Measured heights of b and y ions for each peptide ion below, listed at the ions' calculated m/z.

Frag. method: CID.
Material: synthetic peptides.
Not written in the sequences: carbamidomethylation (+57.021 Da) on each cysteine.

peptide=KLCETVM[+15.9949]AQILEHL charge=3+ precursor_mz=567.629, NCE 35
242.186: 1 b2+
269.161: 3 y2+
312.689: 2 y5++
366.191: 2 b6++
376.719: 1 y6++
398.203: 7 y3+
402.217: 2 b3+
412.237: 3 y7++
439.709: 12 b7++
475.228: 8 b8++
485.755: 19 y8++
511.287: 31 y4+
531.260: 9 b4+
535.289: 3 y9++
539.257: 22 b9++
585.813: 1 y10++
595.799: 23 b10++
624.372: 20 y5+
632.307: 4 b5+
650.334: 2 y11++
652.341: 7 b11++
716.862: 2 b12++
730.350: 4 y12++
731.376: 15 b6+
752.430: 7 y6+
785.392: 100 b13++
786.892: 44 y13++
823.467: 9 y7+
878.411: 5 b7+
949.448: 3 b8+
970.503: 4 y8+
1077.507: 2 b9+

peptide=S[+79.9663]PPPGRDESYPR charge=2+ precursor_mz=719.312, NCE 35
522.267: 2 y4+
587.286: 15 y10++
635.812: 100 y11++
651.310: 3 y5+

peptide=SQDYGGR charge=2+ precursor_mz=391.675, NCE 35
216.098: 41 b2+
289.162: 10 y3+
331.125: 13 b3+
348.159: 4 y6++
452.225: 17 y4+
494.188: 4 b4+
567.252: 100 y5+

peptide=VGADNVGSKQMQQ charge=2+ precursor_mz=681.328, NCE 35
275.135: 5 y2+
343.161: 8 b4+
406.175: 5 y3+
457.204: 7 b5+
534.234: 13 y4+
544.264: 4 b11++
556.273: 22 b6+
567.764: 3 y10++
603.283: 7 y11++
608.293: 65 b12++
613.294: 19 b7+
631.793: 6 y12++
662.329: 28 y5+
700.326: 29 b8+
749.361: 22 y6+
806.383: 100 y7+
828.421: 22 b9+
905.451: 14 y8+
956.480: 10 b10+
1019.494: 17 y9+
1087.520: 31 b11+
1134.521: 3 y10+
1215.579: 41 b12+

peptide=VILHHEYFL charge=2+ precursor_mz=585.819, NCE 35
213.160: 4 b2+
279.170: 19 y2+
365.206: 1 b6++
442.234: 2 y3+
446.737: 32 b7++
463.303: 8 b4+
479.743: 11 y7++
520.272: 100 b8++
536.285: 3 y8++
600.362: 3 b5+
708.335: 4 y5+
729.404: 11 b6+
845.394: 6 y6+
892.468: 39 b7+
958.478: 15 y7+
1039.536: 6 b8+

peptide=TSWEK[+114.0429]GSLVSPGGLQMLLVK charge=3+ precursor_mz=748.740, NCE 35
246.181: 3 y2+
359.265: 9 y3+
373.677: 2 b5++
375.166: 4 b3+
445.704: 1 b7++
451.281: 6 y8++
472.349: 6 y4+
479.791: 3 y9++
502.246: 6 b8++
504.209: 11 b4+
528.318: 100 y10++
551.780: 20 b9++
571.834: 79 y11++
595.296: 21 b10++
603.390: 7 y5+
621.368: 12 y12++
643.822: 12 b11++
672.333: 21 b12++
677.910: 7 y13++
700.844: 5 b13++
721.426: 9 y14++
731.448: 20 y6+
757.386: 2 b14++
803.368: 4 b6+
821.415: 4 b15++
844.532: 8 y7+
871.006: 6 y16++
886.935: 3 b16++
890.400: 6 b7+
901.554: 31 y8+
935.527: 12 y17++
943.477: 12 b17++
958.575: 18 y9+
1000.019: 9 b18++
1003.484: 16 b8+
1028.567: 18 y18++
1049.554: 4 b19++
1055.628: 74 y10+
1072.083: 2 y19++
1102.553: 31 b9+
1142.660: 37 y11+
1189.585: 34 b10+
1241.729: 4 y12+
1343.659: 2 b12+

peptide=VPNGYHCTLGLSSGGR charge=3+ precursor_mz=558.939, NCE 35
175.119: 5 y1+
197.128: 3 b2+
232.140: 1 y2+
288.659: 2 y6++
289.162: 8 y3+
311.171: 2 b3+
317.169: 5 y7++
334.661: 2 b6++
368.193: 2 b4+
373.711: 5 y8++
376.194: 23 y4+
414.677: 7 b7++
424.235: 6 y9++
463.226: 71 y5+
465.200: 25 b8++
504.251: 13 y10++
521.742: 39 b9++
531.256: 54 b5+
550.253: 100 b10++
572.780: 2 y11++
576.310: 14 y6+
606.795: 28 b11++
633.331: 92 y7+
650.311: 14 b12++
654.312: 2 y12++
668.315: 6 b6+
682.822: 10 y13++
693.827: 6 b13++
722.338: 7 b14++
739.844: 40 y14++
746.416: 17 y8+
750.849: 3 b15++
788.370: 39 y15++
828.346: 2 b7+
847.463: 5 y9+
929.393: 5 b8+
1007.494: 1 y10+
1042.477: 2 b9+
1099.499: 5 b10+

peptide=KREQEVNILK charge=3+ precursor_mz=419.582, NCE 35
143.105: 6 b2++
147.113: 37 y1+
207.627: 6 b3++
244.166: 2 y4++
260.197: 27 y2+
271.656: 4 b4++
285.203: 6 b2+
293.700: 6 y5++
336.177: 6 b5++
373.281: 15 y3+
385.711: 12 b6++
414.246: 100 b3+
442.733: 27 b7++
486.772: 10 y8++
487.324: 92 y4+
499.275: 85 b8++
542.305: 44 b4+
555.817: 52 b9++
564.822: 54 y9++
586.392: 48 y5+
671.347: 6 b5+
715.435: 13 y6+
770.416: 6 b6+
884.458: 4 b7+
997.543: 4 b8+